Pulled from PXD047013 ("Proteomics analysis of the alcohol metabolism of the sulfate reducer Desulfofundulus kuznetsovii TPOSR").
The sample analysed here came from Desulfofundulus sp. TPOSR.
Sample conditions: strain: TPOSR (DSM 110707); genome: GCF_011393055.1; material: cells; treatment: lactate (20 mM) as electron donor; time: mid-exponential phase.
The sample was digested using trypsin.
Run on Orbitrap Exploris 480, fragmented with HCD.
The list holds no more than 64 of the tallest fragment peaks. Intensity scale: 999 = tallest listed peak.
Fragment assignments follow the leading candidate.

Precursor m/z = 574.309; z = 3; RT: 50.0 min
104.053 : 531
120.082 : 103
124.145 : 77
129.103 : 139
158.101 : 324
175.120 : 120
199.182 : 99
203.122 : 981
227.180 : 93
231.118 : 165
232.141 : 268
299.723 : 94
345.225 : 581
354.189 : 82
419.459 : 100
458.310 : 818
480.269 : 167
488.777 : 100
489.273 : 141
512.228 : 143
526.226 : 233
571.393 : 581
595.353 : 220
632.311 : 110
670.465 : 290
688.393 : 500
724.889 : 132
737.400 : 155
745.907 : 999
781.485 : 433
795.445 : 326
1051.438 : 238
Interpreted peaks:
y1 +R	175.120
y2 +G	232.141
y3 +L	345.225
y4 +I	458.310
y5 +L	571.393
y6 +V	670.465
y11++	595.353
y12++ +W	688.393
y13++ +D	745.907
y14++ +V	795.445
b2 +MV	231.118
y13-NH3++	737.400
a2	203.122
immonium M	104.053
Likeliest peptide: MVDWTIPGEVLILGR with a sodium ion in place of a proton (+21.982 Da) (unlocalised)
Confidence: 90%